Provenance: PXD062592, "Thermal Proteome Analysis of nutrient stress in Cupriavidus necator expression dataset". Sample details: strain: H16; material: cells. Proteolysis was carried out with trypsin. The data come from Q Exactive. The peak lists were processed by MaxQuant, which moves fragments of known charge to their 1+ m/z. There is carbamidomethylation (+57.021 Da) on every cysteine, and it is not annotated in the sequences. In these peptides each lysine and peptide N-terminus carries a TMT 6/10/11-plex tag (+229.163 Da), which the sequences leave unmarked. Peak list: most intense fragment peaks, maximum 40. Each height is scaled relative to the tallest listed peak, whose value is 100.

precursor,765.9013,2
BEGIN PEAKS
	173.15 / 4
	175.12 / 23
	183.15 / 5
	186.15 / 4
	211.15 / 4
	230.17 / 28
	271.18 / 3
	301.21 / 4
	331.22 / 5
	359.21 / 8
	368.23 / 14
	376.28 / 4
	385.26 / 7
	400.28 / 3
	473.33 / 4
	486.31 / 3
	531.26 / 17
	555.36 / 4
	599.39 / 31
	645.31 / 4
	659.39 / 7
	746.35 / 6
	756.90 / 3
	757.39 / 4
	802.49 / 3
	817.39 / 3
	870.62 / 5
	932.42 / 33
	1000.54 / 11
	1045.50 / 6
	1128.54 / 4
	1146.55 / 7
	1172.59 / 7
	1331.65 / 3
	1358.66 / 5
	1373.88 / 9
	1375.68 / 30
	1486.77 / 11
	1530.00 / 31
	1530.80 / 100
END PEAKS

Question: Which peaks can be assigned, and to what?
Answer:
175.12,y1
183.15,int. PL-CO
211.15,int. PL
230.17,cleaved tag
271.18,y2-NH3
331.22,a1
359.21,b1
368.23,y3-NH3
385.26,y3
486.31,y4
531.26,b3
599.39,y5
645.31,b4
746.35,b5
756.90,parent-H2O^2
757.39,parent-NH3^2
817.39,b6
932.42,b7
1000.54,y9
1045.50,b8
1128.54,b9-H2O
1146.55,b9
1172.59,y11
1530.80,parent

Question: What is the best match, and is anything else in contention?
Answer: EGDNTADITPLR
Est. probability: 0.99

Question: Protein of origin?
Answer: Threonine synthase (thrC, Q0K9F9), residues 89 to 100.

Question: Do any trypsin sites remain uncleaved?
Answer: The peptide contains none.

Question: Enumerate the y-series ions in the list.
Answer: y1, y3, y4, y5, y9 and y11.

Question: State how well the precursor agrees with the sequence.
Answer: Compared with the calculated m/z (765.9017), the error amounts to -0.5 ppm.